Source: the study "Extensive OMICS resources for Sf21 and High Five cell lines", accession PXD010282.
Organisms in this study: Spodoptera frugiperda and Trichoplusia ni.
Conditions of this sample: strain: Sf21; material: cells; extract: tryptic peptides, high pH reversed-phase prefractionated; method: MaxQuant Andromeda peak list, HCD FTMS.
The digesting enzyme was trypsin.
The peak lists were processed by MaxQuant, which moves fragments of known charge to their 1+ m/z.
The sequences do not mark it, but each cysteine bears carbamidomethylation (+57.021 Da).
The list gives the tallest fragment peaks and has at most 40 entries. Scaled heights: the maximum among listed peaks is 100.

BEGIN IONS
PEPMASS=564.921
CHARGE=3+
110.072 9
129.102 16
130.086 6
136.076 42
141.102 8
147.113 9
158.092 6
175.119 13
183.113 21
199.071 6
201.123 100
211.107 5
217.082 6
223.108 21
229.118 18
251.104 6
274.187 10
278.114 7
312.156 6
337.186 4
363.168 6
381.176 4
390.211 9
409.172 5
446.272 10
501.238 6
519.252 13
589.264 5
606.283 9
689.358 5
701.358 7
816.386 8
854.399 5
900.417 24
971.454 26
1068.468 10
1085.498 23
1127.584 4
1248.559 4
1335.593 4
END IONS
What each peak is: 201.123 a(2); 136.076 imm. Y; 971.454 y(12); 900.417 y(11); 1085.498 y(13); 223.108 int SY-CO; 229.118 b(2); 129.102 y(1)-H2O; 446.272 y(5); 1068.468 y(13)-NH3; 147.113 y(1); 278.114 int YN; 199.071 int ES-H2O; 130.086 y(1)-NH3; 217.082 int ES; 251.104 int SY; 211.107 b(2)-H2O; 689.358 y(8); 1248.559 y(14); 1335.593 y(15)
Best candidate: DLESYNAN[Ammonia-loss]GGGGEGGGKK, 70%